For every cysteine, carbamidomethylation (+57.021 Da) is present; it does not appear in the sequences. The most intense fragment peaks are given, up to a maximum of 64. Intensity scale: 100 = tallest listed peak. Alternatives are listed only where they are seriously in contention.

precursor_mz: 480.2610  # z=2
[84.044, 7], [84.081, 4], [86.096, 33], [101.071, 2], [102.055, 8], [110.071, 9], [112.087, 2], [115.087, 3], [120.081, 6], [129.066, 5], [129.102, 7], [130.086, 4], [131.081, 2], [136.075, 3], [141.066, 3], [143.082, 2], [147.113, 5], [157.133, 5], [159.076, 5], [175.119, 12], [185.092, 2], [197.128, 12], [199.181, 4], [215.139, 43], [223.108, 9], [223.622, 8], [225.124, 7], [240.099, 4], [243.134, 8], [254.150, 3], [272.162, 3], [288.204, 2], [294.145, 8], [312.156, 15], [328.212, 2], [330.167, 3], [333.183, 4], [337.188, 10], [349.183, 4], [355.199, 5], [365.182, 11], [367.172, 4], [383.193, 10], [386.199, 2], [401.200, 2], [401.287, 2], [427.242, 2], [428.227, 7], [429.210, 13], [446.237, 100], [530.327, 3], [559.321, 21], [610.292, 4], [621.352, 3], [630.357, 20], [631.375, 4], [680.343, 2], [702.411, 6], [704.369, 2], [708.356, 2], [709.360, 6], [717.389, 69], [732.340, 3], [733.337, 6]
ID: ELSALPSSR
Estimated confidence: firm, 99%
Modifications: none; Chemical formula: C40H70N12O15; Monoisotopic mass: 958.5084 Da; Precursor mass error: -1.0 ppm; Matched intensity: 70%; Cleavages seen: 6 of 8; Protein: AP2 domain transcription factor AP2VIII-7 (AP2VIII7, S8F0Y8); Position in protein: 86-94; Organism: Toxoplasma gondii; Precursor neutral mass: 958.507 Da
Assigned peaks: 84.044 [Imm-E-18] | 86.096 [Imm-L/I] | 102.055 [a1] | 112.087 [Imm-R-17] | 131.081 [internal SA-28] | 141.066 [internal SA-18] | 159.076 [internal SA] | 175.119 [y1] | 185.092 [internal PS] | 215.139 [a2] | 223.622 [y4(2+)] | 225.124 [b2-18] | 243.134 [b2] | 254.150 [internal LSA-18] | 272.162 [internal LSA] | 312.156 [b3-18] | 330.167 [b3] | 349.183 [y3] | 383.193 [b4-18] | 401.200 [b4] | 428.227 [y4-18] | 429.210 [y4-17] | 446.237 [y4] | 559.321 [y5] | 630.357 [y6] | 717.389 [y7]
Another precursor seems to contribute: EQATEILR (2+, m/z 480.26): 288.204 [y2] | 401.287 [y3] | 530.327 [y4] | 631.375 [y5] | 702.411 [y6]

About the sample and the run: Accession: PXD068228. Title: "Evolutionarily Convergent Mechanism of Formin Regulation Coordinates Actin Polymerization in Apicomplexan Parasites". Taxon: Toxoplasma gondii ME49. The proteins had been digested by trypsin. Mass spectrometer: Orbitrap Eclipse.